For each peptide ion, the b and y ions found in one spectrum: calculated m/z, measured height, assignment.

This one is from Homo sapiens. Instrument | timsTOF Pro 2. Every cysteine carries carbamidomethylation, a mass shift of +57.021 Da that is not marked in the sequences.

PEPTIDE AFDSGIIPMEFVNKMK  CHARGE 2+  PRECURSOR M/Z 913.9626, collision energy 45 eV
591.277=999 [b6]
704.361=782 [b7]
1123.564=773 [y9]
406.248=582 [y3]
278.153=543 [y2]
766.428=525 [y6]
520.291=473 [y4]
478.193=378 [b5]
895.471=365 [y7]
619.360=339 [y5]
1026.511=308 [y8]
421.172=287 [b4]
1406.753=221 [y12]
1236.648=217 [y10]
334.140=213 [b3]
1680.812=191 [b15]
1349.732=135 [y11]
1608.812=91 [y14]

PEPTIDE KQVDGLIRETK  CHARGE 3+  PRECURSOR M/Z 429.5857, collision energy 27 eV
515.798=999 [y9++]
570.822=601 [b10++]
466.264=567 [y8++]
520.298=506 [b9++]
646.388=466 [y5]
759.472=439 [y6]
931.521=378 [y8]
533.304=175 [y4]
816.494=149 [y7]

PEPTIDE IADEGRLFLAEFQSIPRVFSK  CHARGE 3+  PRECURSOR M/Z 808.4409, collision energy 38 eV
902.473=999 [b8]
604.843=985 [y10++]
234.145=792 [y2]
608.322=785 [b11++]
845.944=717 [b15++]
745.886=675 [b13++]
1062.584=661 [y18++]
1061.610=620 [y9]
1215.637=613 [b11]
789.402=606 [b14++]
381.213=572 [y3]
1139.105=565 [b20++]
1086.594=531 [b10]
933.552=517 [y8]
733.436=510 [y6]
1095.589=448 [b19++]
1120.097=400 [y19++]
846.520=331 [y7]
1208.679=310 [y10]
1015.557=241 [b9]
1362.705=138 [b12]

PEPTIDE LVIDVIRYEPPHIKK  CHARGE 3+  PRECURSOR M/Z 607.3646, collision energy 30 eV
804.467=999 [y13++]
747.925=681 [y12++]
486.797=439 [b8++]
640.877=359 [y10++]
854.001=313 [y14++]
716.901=283 [b12++]
360.232=277 [y6++]
551.319=268 [b9++]
275.208=233 [y2]
388.292=197 [y3]
848.499=185 [y7]
584.335=176 [y9++]
690.411=174 [y11++]
622.404=140 [y5]
719.456=123 [y6]
1101.630=101 [b9]

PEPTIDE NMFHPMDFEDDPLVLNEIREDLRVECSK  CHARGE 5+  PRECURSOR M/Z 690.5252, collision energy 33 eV
1150.581=999 [y19++]
314.139=729 [b5++]
767.388=615 [y12++]
575.228=593 [b9++]
622.286=462 [y5]
690.255=462 [b11++]
446.239=419 [y7++]
930.486=414 [y15++]
758.311=353 [b6]
1020.407=349 [b8]
1035.554=323 [y17++]
1346.150=319 [y22++]
880.952=270 [y14++]
394.175=266 [y3]
987.028=266 [y16++]
873.338=253 [b7]
1379.503=236 [b11]
891.472=227 [y7]
1264.476=209 [b10]
530.218=170 [b4]
1215.102=79 [y20++]

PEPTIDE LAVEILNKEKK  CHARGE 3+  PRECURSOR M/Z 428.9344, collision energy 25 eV
436.782=999 [y7++]
550.837=633 [y9++]
275.208=537 [y2]
586.356=507 [y10++]
501.303=432 [y8++]
1001.599=427 [y8]
872.556=422 [y7]
646.388=316 [y5]
404.250=301 [y3]
759.472=246 [y6]
753.451=50 [b7]

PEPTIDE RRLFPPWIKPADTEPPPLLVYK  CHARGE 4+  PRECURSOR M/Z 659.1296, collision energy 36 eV
840.982=999 [y15++]
926.571=999 [y8]
829.518=939 [y7]
415.263=853 [y7++]
854.470=818 [b14++]
739.425=810 [b12++]
463.789=792 [y8++]
597.867=766 [b9++]
789.949=758 [b13++]
681.911=680 [b11++]
732.465=517 [y6]
1066.631=448 [b8]
573.362=388 [b4]

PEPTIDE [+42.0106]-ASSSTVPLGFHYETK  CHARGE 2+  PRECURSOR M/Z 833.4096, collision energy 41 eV
881.415=999 [y7]
1091.552=766 [y9]
377.203=416 [y3]
476.199=294 [b5]
1378.700=284 [y12]
1190.620=264 [y10]
994.499=254 [y8]
288.119=213 [b3]
672.320=203 [b7]
677.325=157 [y5]
824.394=112 [y6]

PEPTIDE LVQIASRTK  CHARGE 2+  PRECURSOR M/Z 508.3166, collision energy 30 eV
675.415=999 [y6]
803.473=981 [y7]
562.331=785 [y5]
454.302=722 [b4]
341.218=618 [b3]
869.520=578 [b8]
491.294=519 [y4]
902.542=358 [y8]
768.473=52 [b7]

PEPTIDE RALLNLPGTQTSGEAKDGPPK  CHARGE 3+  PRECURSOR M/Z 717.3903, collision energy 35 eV
568.357=999 [b5]
449.735=825 [y9++]
543.775=800 [y11++]
583.338=711 [b11++]
658.328=666 [y13++]
607.804=661 [y12++]
905.476=661 [b18++]
356.703=616 [y7++]
681.441=577 [b6]
513.267=572 [y5]
936.562=567 [b9]
341.230=557 [b3]
341.218=532 [y3]
876.966=527 [b17++]
712.399=432 [y7]
626.854=428 [b12++]
1315.649=412 [y13]
454.314=378 [b4]
898.463=378 [y9]
835.515=348 [b8]
841.441=338 [y8]
735.365=323 [y15++]
1064.621=323 [b10]
719.886=313 [b14++]
985.495=298 [y10]
398.240=293 [y4]
641.362=293 [y6]
1469.723=273 [y15]
341.224=253 [b6++]
1165.669=204 [b11]
1214.601=124 [y12]
1252.701=124 [b12]
1086.543=119 [y11]